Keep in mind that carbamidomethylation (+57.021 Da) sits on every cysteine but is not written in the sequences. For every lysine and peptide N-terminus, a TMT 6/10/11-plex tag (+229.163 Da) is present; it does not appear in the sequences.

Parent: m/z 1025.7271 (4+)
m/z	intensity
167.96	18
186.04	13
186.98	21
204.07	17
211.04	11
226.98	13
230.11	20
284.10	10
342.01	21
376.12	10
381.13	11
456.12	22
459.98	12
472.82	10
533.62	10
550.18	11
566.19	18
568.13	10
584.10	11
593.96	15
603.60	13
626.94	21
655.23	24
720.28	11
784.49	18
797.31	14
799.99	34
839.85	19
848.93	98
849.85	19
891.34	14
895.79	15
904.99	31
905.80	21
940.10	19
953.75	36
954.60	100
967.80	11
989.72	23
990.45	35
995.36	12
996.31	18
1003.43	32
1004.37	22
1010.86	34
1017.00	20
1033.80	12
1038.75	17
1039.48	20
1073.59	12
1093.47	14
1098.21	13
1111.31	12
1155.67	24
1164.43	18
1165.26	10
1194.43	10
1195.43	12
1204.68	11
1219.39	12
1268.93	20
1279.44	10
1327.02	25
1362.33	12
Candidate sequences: no confident match

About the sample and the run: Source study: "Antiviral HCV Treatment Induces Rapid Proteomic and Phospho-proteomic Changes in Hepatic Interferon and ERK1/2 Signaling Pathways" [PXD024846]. Sample origin: Homo sapiens. The sample: material: liver biopsy; clinical group: chronic hepatitis C virus infection; treatment: before and after direct-acting antiviral therapy mixed in TMT plex. Data acquired on Orbitrap Fusion. Fragment tolerance: 0.5 m/z.